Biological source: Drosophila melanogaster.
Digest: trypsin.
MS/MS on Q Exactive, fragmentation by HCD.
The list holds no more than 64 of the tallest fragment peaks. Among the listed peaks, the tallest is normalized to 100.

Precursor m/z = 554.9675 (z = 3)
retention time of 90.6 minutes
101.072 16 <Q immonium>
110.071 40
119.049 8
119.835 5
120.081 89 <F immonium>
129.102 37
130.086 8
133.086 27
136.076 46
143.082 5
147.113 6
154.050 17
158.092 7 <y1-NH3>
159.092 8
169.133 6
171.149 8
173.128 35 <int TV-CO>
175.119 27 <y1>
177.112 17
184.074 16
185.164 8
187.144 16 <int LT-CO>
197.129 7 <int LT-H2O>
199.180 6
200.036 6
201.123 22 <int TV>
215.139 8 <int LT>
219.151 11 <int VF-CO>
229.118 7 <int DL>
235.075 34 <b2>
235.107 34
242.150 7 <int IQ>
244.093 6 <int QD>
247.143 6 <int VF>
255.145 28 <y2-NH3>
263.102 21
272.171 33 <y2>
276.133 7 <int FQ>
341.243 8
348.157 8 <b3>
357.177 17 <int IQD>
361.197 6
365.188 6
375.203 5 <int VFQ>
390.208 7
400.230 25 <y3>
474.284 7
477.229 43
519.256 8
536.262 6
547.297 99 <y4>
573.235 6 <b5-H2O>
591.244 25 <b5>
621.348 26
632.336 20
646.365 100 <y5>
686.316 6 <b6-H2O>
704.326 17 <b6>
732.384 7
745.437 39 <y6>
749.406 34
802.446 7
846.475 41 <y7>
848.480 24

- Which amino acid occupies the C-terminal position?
  Arginine (R).

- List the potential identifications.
  SM(+15.99)IQDLLTVVFQPR
How sure: high
Other contenders: none found

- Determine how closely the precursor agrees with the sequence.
  With a calculated m/z of 554.9676, the error comes to -0.2 ppm.

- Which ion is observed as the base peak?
  The signal at m/z 646.365 corresponds to y5, namely the last 5 residues (VFQPR), charge 1+.